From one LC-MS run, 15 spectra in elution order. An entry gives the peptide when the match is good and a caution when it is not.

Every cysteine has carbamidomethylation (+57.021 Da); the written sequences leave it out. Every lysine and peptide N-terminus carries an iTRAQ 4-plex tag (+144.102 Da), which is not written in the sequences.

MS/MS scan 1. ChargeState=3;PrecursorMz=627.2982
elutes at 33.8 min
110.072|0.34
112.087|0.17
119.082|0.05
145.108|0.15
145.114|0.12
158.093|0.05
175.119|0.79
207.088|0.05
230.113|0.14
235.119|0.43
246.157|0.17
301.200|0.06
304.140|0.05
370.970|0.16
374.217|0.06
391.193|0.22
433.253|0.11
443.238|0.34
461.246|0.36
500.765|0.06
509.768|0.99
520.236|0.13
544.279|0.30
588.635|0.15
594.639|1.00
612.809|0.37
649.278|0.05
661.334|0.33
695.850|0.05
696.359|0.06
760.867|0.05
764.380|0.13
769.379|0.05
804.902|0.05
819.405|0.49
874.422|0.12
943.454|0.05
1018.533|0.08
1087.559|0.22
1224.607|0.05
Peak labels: 175.12 is y1 +R, 391.19 is y3 +SE, 520.24 is y4 +E, 649.28 is y5 +E, 1018.53 is y7 +PK, 509.77 is y7++, 246.16 is b1 +T, 374.22 is b2 +Q, 461.25 is b3 +S, 158.09 is y1-NH3, 500.77 is y7-H2O++, 1087.56 is y8-H3PO4, 544.28 is y8-H3PO4++, 1224.61 is y9-H3PO4, 612.81 is y9-H3PO4++, 661.33 is y10-H3PO4++, 443.24 is b3-H2O, 764.38 is b6-H3PO4, 696.36 is b10-H3PO4++, 433.25 is a3, 594.64 is precursor-H3PO4+++, 235.12 is int PH, 110.07 is imm(H), 112.09 is imm(R-NH3), 145.11 is whole tag
Possible identities:
1) TQSPHS(ph)PKEESER | 99%
Neutral mass: 1878.873 Da

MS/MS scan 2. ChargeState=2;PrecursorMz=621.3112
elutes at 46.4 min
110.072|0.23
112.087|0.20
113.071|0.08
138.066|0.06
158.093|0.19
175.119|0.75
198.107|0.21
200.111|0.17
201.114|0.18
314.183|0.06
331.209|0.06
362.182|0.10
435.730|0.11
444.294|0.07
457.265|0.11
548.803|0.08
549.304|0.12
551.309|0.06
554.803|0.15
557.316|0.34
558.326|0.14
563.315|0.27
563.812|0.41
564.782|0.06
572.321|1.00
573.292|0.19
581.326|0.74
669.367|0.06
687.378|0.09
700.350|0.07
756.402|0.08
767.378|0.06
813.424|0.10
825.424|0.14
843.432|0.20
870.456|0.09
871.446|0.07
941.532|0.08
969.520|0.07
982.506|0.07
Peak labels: 175.12 is y1 +R, 331.21 is y3 +GV, 444.29 is y4 +L, 687.38 is y6 +EN, 158.09 is y1-NH3, 314.18 is y3-NH3, 669.37 is y6-H2O, 756.40 is y7-H3PO4, 843.43 is y8-H3PO4, 457.27 is b3-H3PO4, 700.35 is b5-H3PO4, 870.46 is b7-H3PO4, 435.73 is b7-H3PO4++, 969.52 is b8-H3PO4, 572.32 is precursor-H3PO4++, 112.09 is imm(R-NH3)
Possible identities:
1) RSS(ph)ENLGVR | 90%
2) RS(ph)SENLGVR | 10%
These differ only in where the modification sits.
Neutral mass: 1240.608 Da

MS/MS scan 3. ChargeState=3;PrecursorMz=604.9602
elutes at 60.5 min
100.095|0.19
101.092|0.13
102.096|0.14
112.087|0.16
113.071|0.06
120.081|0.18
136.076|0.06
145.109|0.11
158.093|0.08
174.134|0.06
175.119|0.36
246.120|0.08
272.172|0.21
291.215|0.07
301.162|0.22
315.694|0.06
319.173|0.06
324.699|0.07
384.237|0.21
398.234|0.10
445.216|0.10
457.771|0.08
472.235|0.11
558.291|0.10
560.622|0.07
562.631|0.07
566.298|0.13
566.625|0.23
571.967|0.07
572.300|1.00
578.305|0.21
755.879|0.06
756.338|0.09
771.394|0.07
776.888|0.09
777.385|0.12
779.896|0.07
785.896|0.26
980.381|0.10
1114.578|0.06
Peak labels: 175.12 is y1 +R, 319.17 is y3 +GS, 324.70 is b4++, 398.23 is b5++ +F, 1114.58 is b8 +FGD, 158.09 is y1-NH3, 301.16 is y3-H2O, 445.22 is y5-H3PO4, 315.69 is b4-H2O++, 174.13 is a1, 572.30 is precursor-H3PO4+++, 112.09 is imm(R-NH3), 120.08 is imm(F), 145.11 is whole tag
Possible identities:
1) GKSSFFGDRGS(ph)GSR | 80%
2) GKSSFFGDRGSGS(ph)R | 10%
These differ only in where the modification sits.
Neutral mass: 1811.859 Da

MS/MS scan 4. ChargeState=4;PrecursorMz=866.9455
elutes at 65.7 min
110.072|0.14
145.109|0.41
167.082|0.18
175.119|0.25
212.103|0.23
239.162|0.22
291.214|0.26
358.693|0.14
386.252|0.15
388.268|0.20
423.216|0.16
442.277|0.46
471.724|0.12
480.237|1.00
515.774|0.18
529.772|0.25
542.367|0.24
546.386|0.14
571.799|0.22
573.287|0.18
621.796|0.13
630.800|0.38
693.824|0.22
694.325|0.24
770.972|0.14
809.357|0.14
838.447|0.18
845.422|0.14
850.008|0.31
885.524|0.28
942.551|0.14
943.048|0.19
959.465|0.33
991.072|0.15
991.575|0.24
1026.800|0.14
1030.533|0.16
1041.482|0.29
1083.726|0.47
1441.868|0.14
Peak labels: 175.12 is y1 +R, 442.28 is y4 +PGL, 1083.73 is y7 +PKK, 542.37 is y7++, 1441.87 is y10 +EQT, 770.97 is y11++ +V, 850.01 is y13++ +GT, 885.52 is y14++ +A, 942.55 is y15++ +N, 991.07 is y16++ +P, 358.69 is b5++, 845.42 is b6 +E, 423.22 is b6++, 959.47 is b7 +N, 480.24 is b7++, 529.77 is b8++ +V, 573.29 is b9++ +S, 630.80 is b10++ +D, 471.72 is b7-NH3++, 621.80 is b10-H2O++, 693.82 is b12-H3PO4++, 212.10 is int PN, 145.11 is whole tag, 694.33 is b12-H3PO4++ 13C, 943.05 is y15++ 13C, 991.58 is y16++ 13C
Possible identities:
1) ANRTEENVSDGS(ph)PNAGTVEQTPKKPGLR | 98%
Neutral mass: 3463.753 Da

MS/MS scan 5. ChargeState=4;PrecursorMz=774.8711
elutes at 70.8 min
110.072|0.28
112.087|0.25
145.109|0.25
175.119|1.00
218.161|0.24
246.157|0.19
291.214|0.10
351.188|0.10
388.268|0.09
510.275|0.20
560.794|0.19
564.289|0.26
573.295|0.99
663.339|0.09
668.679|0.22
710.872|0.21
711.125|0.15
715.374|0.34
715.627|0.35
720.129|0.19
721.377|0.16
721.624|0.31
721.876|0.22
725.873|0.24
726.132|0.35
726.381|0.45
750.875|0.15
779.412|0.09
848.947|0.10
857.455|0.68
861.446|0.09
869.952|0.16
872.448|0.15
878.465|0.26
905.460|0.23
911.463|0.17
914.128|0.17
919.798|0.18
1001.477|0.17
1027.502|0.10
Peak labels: 175.12 is y1 +R, 351.19 is y6++, 246.16 is b1 +T, 510.28 is b8++, 560.79 is y11-H3PO4++, 779.41 is y15-H3PO4++, 878.47 is y17-H3PO4++, 573.30 is b10-H3PO4++, 218.16 is a1, 112.09 is imm(R-NH3), 145.11 is whole tag
Possible identities:
1) TGTFSPQRGS(ph)PTPSPRPGS(ph)PVPGSERR | 40%
2) TGTFSPQRGS(ph)PTPS(ph)PRPGSPVPGSERR | 20%
3) TGTFS(ph)PQRGSPTPSPRPGS(ph)PVPGSERR | 10%
4) TGTFS(ph)PQRGSPTPS(ph)PRPGSPVPGSERR | 5%
These differ only in where the modification sits.
Neutral mass: 3095.455 Da

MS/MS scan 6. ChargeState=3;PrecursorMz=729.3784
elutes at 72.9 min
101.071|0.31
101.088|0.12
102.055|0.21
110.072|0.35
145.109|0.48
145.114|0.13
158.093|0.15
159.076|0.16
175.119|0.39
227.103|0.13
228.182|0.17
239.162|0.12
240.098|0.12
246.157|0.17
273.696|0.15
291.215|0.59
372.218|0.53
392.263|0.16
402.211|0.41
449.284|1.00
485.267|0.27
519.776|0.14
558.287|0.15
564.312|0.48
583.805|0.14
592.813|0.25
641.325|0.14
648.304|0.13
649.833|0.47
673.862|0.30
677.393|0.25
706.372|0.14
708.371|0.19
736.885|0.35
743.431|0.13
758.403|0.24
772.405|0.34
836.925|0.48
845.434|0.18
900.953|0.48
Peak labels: 291.22 is y1 +K, 392.26 is y2 +T, 449.28 is y3 +G, 564.31 is y4 +D, 677.39 is y5 +I, 402.21 is b3 +AAD, 743.43 is b5-H3PO4, 372.22 is b5-H3PO4++, 485.27 is b7-H3PO4++, 592.81 is b9-H3PO4++, 649.83 is b10-H3PO4++, 706.37 is b11-H3PO4++, 159.08 is int GT, 227.10 is int PE, 101.07 is imm(Q), 102.06 is imm(E), 145.11 is whole tag
Possible identities:
1) AADKS(ph)PESQNLIDGTK | 99%
Neutral mass: 2185.113 Da

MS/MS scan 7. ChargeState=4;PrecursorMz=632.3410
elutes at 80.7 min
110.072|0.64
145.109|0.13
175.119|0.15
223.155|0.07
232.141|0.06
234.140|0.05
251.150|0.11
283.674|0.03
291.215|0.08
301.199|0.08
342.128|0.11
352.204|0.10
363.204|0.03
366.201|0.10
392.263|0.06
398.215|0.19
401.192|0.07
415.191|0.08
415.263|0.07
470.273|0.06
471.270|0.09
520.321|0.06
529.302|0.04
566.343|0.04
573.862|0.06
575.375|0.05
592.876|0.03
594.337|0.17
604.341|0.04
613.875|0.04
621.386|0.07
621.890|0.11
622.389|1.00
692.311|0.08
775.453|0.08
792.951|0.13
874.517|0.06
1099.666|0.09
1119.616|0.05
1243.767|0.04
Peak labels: 175.12 is y1 +R, 575.38 is y3 +KQ, 775.45 is y5 +AE, 874.52 is y6 +V, 573.86 is y7++ +K, 1243.77 is y8 +P, 622.39 is y8++, 415.26 is y8+++, 792.95 is y11++ +PED, 232.14 is b1 +S, 692.31 is b5, 415.19 is b6++ +H, 613.88 is y8-NH3++, 398.22 is b3-H3PO4, 594.34 is b5-H3PO4, 366.20 is b6-H3PO4++, 471.27 is b8-H3PO4++, 301.20 is a2, 223.16 is int HL-CO, 251.15 is int HL, 342.13 is int PED, 110.07 is imm(H), 145.11 is whole tag
Possible identities:
1) SPS(ph)PVHLPEDPKVAEKQR | 98%
Neutral mass: 2525.335 Da

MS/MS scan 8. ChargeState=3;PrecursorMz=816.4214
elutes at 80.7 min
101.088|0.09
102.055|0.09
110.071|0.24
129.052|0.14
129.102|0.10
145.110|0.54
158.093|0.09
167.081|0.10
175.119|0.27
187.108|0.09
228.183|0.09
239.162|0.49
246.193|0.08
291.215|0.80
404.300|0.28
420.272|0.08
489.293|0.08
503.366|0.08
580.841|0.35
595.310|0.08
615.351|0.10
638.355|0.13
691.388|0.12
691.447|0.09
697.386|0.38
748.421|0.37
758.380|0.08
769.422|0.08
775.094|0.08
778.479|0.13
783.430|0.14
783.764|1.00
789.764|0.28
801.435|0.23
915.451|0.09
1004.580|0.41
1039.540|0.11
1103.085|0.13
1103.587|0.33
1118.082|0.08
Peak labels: 291.22 is y1 +K, 404.30 is y2 +L, 503.37 is y3 +V, 691.45 is y5 +ST, 778.48 is y6 +S, 1004.58 is y8 +PE, 580.84 is y9++ +R, 638.36 is y10++ +D, 801.44 is y13++ +PTQ, 748.42 is b4-H3PO4, 595.31 is b8-H3PO4++, 783.76 is precursor-H3PO4+++, 420.27 is int KF, 102.06 is imm(E), 145.11 is whole tag
Possible identities:
1) DKFS(ph)PTQDRPESSTVLK | 99%
Neutral mass: 2446.242 Da

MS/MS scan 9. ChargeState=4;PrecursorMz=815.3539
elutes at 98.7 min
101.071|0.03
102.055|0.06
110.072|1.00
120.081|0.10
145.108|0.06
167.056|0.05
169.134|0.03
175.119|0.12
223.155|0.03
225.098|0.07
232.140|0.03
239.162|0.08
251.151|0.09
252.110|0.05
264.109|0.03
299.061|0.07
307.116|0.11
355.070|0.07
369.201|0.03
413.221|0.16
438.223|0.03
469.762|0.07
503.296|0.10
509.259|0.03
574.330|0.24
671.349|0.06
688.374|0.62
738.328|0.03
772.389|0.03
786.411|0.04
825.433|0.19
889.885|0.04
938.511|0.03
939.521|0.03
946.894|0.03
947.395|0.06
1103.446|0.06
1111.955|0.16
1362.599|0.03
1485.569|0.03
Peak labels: 175.12 is y1 +R, 503.30 is y4 +TNL, 574.33 is y5 +A, 688.37 is y6 +N, 825.43 is y7 +H, 413.22 is y7++, 938.51 is y8 +L, 469.76 is y8++, 232.14 is b1 +S, 369.20 is b2 +H, 671.35 is y6-NH3, 438.22 is b3-H3PO4, 509.26 is b4-H3PO4, 738.33 is b6-H3PO4, 946.89 is b15-H3PO4++, 1111.96 is b19-H3PO4++, 223.16 is int LH-CO, 251.15 is int LH, 252.11 is int HN, 102.06 is imm(E), 110.07 is imm(H), 120.08 is imm(F), 145.11 is whole tag, 939.52 is y8 13C, 947.40 is b15-H3PO4++ 13C
Possible identities:
1) SHS(ph)ANDSEEFFREDDSGADLHNATNLR | 85%
2) SHSANDS(ph)EEFFREDDSGADLHNATNLR | 10%
These differ only in where the modification sits.
Neutral mass: 3257.386 Da

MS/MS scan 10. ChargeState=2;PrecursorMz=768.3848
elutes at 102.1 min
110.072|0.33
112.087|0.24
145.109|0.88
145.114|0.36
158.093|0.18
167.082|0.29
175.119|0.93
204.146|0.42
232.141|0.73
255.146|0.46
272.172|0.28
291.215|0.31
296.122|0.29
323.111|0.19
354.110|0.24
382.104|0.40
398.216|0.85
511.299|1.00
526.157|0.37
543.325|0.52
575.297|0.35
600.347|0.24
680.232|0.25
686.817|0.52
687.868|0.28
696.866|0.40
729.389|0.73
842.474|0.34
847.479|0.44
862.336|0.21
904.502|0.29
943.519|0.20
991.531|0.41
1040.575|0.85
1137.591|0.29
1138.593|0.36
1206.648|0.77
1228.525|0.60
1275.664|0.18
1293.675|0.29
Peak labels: 175.12 is y1 +R, 272.17 is y2 +P, 543.33 is y5 +SLA, 729.39 is y7 +GE, 842.47 is y8 +L, 943.52 is y9 +T, 1040.58 is y10 +P, 232.14 is b1 +S, 158.09 is y1-NH3, 255.15 is y2-NH3, 1206.65 is y12-H3PO4, 398.22 is b3-H3PO4, 204.15 is a1, 112.09 is imm(R-NH3), 145.11 is whole tag
Possible identities:
1) SPS(ph)PTLGESLAPR | 99%
Neutral mass: 1534.755 Da

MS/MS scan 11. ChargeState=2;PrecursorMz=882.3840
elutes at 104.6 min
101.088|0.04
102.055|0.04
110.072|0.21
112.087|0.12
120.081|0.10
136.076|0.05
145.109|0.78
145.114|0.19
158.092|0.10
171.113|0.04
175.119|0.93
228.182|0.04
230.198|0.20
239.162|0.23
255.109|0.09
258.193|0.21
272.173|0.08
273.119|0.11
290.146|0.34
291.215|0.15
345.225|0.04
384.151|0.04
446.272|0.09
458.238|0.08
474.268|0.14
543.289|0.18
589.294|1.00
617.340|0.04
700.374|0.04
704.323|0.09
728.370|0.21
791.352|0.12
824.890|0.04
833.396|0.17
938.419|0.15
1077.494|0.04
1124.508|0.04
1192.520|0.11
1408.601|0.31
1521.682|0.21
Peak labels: 175.12 is y1 +R, 290.15 is y2 +D, 589.29 is y5 +GLE, 704.32 is y6 +D, 791.35 is y7 +S, 938.42 is y8 +F, 258.19 is b1 +I, 345.23 is b2 +S, 474.27 is b3 +E, 158.09 is y1-NH3, 273.12 is y2-NH3, 1192.52 is y11-H3PO4, 1408.60 is y13-H3PO4, 543.29 is b4-H3PO4, 728.37 is b6-H3PO4, 1077.49 is b9-H3PO4, 230.20 is a1, 446.27 is a3, 833.40 is precursor-H3PO4++, 171.11 is int GL, 102.06 is imm(E), 112.09 is imm(R-NH3), 120.08 is imm(F), 145.11 is whole tag
Possible identities:
1) ISES(ph)GQFSDGLEDR | 99%
Neutral mass: 1762.753 Da

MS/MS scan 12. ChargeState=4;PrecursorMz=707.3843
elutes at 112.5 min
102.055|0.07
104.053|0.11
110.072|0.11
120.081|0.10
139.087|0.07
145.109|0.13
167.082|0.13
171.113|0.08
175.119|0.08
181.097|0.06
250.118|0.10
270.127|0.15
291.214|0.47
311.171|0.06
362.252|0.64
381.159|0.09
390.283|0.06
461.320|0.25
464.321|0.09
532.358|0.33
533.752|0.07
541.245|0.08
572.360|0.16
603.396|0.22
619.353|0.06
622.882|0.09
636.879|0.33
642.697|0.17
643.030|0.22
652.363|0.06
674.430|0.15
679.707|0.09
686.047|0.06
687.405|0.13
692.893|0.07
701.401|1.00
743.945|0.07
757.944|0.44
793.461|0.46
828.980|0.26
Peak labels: 291.21 is y1 +K, 362.25 is y2 +A, 461.32 is y3 +V, 532.36 is y4 +A, 603.40 is y5 +A, 674.43 is y6 +A, 464.32 is b6++, 572.36 is b8++ +SE, 636.88 is b9++ +E, 701.40 is b10++ +E, 757.94 is b11++ +L, 793.46 is b12++ +A, 828.98 is b13++ +A, 692.89 is b10-NH3++, 171.11 is int AV, 102.06 is imm(E), 104.05 is imm(M), 145.11 is whole tag
Possible identities:
1) RKGAILSEEELAAMS(ph)PTAAAVAK | 85%
2) RKGAILSEEELAAMSPT(ph)AAAVAK | 15%
These differ only in where the modification sits.
Neutral mass: 2825.508 Da

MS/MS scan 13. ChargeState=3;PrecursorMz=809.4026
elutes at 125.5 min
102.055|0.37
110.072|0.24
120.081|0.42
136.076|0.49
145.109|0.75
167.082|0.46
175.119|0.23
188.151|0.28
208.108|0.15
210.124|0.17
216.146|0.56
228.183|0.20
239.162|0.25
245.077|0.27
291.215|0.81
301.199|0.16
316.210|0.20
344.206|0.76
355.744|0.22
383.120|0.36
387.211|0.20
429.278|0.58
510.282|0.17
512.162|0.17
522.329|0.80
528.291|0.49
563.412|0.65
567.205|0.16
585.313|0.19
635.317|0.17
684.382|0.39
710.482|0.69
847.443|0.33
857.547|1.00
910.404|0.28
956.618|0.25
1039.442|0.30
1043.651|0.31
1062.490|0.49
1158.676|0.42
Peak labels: 291.22 is y1 +K, 563.41 is y2 +K, 710.48 is y3 +F, 355.74 is y3++, 857.55 is y4 +F, 429.28 is y4++, 956.62 is y5 +V, 1043.65 is y6 +S, 522.33 is y6++, 1158.68 is y7 +D, 216.15 is b1 +A, 344.21 is b2 +Q, 528.29 is b4 +PS, 510.28 is b4-H2O, 188.15 is a1, 316.21 is a2, 245.08 is int ED, 102.06 is imm(E), 120.08 is imm(F), 145.11 is whole tag
Possible identities:
1) AQPSSS(ph)EDELDSVFFKK | 55%
2) AQPSS(ph)SEDELDSVFFKK | 40%
These differ only in where the modification sits.
Neutral mass: 2425.186 Da

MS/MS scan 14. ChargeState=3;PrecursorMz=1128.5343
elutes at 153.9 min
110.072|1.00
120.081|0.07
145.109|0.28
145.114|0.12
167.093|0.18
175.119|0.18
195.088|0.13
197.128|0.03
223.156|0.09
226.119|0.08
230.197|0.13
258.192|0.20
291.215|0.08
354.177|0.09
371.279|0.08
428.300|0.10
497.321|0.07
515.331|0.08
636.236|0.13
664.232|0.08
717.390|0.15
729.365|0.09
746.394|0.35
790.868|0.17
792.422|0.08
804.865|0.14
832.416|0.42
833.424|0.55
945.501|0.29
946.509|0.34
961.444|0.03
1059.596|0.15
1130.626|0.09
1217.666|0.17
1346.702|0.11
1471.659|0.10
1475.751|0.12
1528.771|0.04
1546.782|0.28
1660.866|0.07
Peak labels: 175.12 is y1 +R, 746.39 is y6, 833.42 is y7 +S, 946.51 is y8 +L, 1059.60 is y9 +L, 1130.63 is y10 +A, 1217.67 is y11 +S, 1346.70 is y12 +E, 1475.75 is y13 +E, 1546.78 is y14 +A, 258.19 is b1 +L, 371.28 is b2 +L, 428.30 is b3 +G, 515.33 is b4 +S, 717.39 is b6 +SD, 832.42 is b7 +D, 945.50 is b8 +L, 729.37 is y6-NH3, 1528.77 is y14-H2O, 497.32 is b4-H2O, 230.20 is a1, 167.09 is int GH-CO, 195.09 is int GH, 226.12 is int PQ, 354.18 is int PQQ, 110.07 is imm(H), 120.08 is imm(F), 145.11 is whole tag
Possible identities:
1) LLGSSDDLSS(ph)DSEGHIAEESALLSPQQAFR | 35%
2) LLGSSDDLSSDS(ph)EGHIAEESALLSPQQAFR | 30%
3) LLGSSDDLS(ph)SDSEGHIAEESALLSPQQAFR | 30%
These differ only in where the modification sits.
Neutral mass: 3382.581 Da

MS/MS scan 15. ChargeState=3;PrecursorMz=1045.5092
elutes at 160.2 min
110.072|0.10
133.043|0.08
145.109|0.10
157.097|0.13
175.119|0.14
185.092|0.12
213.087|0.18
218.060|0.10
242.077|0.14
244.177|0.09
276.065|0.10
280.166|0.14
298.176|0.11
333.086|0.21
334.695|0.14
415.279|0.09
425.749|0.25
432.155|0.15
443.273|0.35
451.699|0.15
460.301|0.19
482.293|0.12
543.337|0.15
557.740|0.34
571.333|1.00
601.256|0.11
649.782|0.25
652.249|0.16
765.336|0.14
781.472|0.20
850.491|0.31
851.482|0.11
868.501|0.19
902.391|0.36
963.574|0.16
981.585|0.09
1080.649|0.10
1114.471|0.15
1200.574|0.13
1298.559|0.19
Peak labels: 175.12 is y1 +R, 652.25 is y4 +Y(ph)SF, 765.34 is y5 +L, 902.39 is y6 +H, 451.70 is y6++, 1114.47 is y8 +PD, 557.74 is y8++, 601.26 is y9++ +S, 1298.56 is y10 +P, 649.78 is y10++, 244.18 is b1 +V, 443.27 is b3 +AQ, 571.33 is b4 +Q, 781.47 is b6 +PL, 868.50 is b7 +S, 981.59 is b8 +L, 1080.65 is b9 +V, 850.49 is b7-H2O, 851.48 is b7-NH3, 963.57 is b8-H2O, 415.28 is a3, 543.34 is a4, 157.10 is int VG, 185.09 is int PS, 213.09 is int PD, 218.06 is int GC, 276.07 is int CD, 280.17 is int PLS-H2O, 298.18 is int PLS, 333.09 is int GCD, 432.16 is int VGCD, 110.07 is imm(H), 133.04 is imm(C(cam)), 145.11 is whole tag
Possible identities:
1) VAQQPLSLVGCDVLPDPSPDHLY(ph)SFR | 98%
Neutral mass: 3133.506 Da

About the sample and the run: Sample origin: Mus musculus. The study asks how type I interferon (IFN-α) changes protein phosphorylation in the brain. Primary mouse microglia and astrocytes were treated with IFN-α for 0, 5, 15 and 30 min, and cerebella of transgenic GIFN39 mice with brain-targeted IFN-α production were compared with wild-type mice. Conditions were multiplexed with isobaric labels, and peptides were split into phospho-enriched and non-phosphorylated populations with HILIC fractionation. The digest was prepared with trypsin. Instrument = Q Exactive.